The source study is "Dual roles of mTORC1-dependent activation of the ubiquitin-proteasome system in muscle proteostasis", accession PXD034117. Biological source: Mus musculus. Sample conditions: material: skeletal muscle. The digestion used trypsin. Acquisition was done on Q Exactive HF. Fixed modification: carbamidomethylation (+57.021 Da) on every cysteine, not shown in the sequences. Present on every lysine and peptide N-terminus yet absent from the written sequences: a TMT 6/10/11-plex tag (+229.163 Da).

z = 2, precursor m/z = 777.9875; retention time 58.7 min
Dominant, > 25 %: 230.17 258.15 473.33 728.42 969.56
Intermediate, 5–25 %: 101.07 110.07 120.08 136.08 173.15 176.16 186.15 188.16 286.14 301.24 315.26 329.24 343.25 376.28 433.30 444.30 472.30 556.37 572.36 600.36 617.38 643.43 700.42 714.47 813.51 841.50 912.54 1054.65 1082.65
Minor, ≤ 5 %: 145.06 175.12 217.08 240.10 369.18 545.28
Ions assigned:
y1 +K	376.28
y2 +P	473.33
y4 +GI	643.43
y5 +A	714.47
b1 +L	343.25
b2 +E	472.30
b3 +Q	600.36
b4 +Q	728.42
b5 +L	841.50
b6 +A	912.54
b7 +G	969.56
b8 +I	1082.65
a1	315.26
a2	444.30
a3	572.36
a4	700.42
a5	813.51
a8	1054.65
imm Q	101.07
cleaved tag	230.17
Peptide call: LEQQLAGIPK
How sure: 0.99
Modifications: only the fixed ones; Chemical formula: C65[13C]8H125N15[15N]2O19; Calculated monoisotopic mass: 1553.9547 Da; Error: +3.7 ppm; Cleavages seen: 9 of 9; Organism: Mus musculus; Order not fixed by the main ion series: none